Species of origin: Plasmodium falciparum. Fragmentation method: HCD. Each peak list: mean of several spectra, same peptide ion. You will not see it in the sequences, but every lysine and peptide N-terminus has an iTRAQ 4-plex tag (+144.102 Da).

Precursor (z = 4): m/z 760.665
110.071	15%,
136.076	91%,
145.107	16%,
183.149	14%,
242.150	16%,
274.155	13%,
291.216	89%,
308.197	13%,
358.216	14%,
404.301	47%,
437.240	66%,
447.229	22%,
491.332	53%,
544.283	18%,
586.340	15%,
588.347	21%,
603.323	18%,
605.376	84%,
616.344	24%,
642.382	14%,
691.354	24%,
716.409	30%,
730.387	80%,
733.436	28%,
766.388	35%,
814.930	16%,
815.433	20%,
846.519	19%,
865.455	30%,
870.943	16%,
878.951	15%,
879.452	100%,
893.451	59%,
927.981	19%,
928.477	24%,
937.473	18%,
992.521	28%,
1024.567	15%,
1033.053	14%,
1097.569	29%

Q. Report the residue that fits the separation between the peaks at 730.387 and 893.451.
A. Gap: 163.064 | Match: tyrosine (Y) | Residue mass: 163.063

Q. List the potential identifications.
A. ELTQNYVYSNKEPPIELQNSLK
Confidence: 0.99

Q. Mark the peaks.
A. 136.076 (immonium Y); 145.107 (whole tag); 242.150 (LQ internal); 274.155 (b(1)); 291.216 (y(1)); 308.197 (PPI internal); 358.216 (y(5)-H2O++); 404.301 (y(2)); 437.240 (EPPI internal); 491.332 (y(3)); 588.347 (y(4)-NH3); 603.323 (SNKE internal); 605.376 (y(4)); 616.344 (b(4)); 716.409 (y(16)+++); 730.387 (b(5)); 733.436 (y(5)); 814.930 (b(11)++); 815.433 (b(11)++ 13C); 846.519 (y(6)); 865.455 (a(6)); 870.943 (b(12)-NH3++); 879.452 (b(12)++); 893.451 (b(6)); 927.981 (b(13)++); 928.477 (b(13)++ 13C); 992.521 (b(7)); 1024.567 (y(15)++); 1033.053 (b(15)++); 1097.569 (b(16)++)

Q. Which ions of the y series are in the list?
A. y1, y2, y3, y4, y5, y6, y15 and y16.

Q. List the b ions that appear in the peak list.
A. b1, b4, b5, b6, b7, b11, b12, b13, b15 and b16.